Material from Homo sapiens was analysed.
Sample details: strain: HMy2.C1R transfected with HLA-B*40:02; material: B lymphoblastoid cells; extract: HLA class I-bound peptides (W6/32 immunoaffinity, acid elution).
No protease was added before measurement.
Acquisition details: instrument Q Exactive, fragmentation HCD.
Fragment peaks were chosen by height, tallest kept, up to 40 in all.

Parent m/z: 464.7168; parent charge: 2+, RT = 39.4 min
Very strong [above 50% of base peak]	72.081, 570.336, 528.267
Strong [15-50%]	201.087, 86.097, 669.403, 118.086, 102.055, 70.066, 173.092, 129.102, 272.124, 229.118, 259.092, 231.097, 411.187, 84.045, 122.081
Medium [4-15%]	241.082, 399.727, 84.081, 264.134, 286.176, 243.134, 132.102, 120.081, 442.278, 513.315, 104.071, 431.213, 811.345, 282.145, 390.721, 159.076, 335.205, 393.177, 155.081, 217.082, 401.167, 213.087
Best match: AEAEPPSEV
Assignment confidence: secure
Chemical formula: C39H61N9O17 | Error: +0.5 ppm | Protein match: Exosome complex component RRP45 (EXOSC9, Q06265) | Residues: 317-325 | Measured neutral mass: 927.419 Da
What each peak is:
| m/z | ion |
|---|---|
| 70.066 | immonium P |
| 72.081 | immonium V |
| 84.045 | immonium E-H2O |
| 102.055 | immonium E |
| 118.086 | y1 |
| 173.092 | a2 |
| 201.087 | b2 |
| 217.082 | int(SE) |
| 229.118 | y2-H2O |
| 264.134 | int(PPS-H2O) |
| 272.124 | b3 |
| 282.145 | int(PPS) |
| 401.167 | b4 |
| 411.187 | int(EPPS) |
| 431.213 | y4 |
| 528.267 | y5 |
| 811.345 | b8 |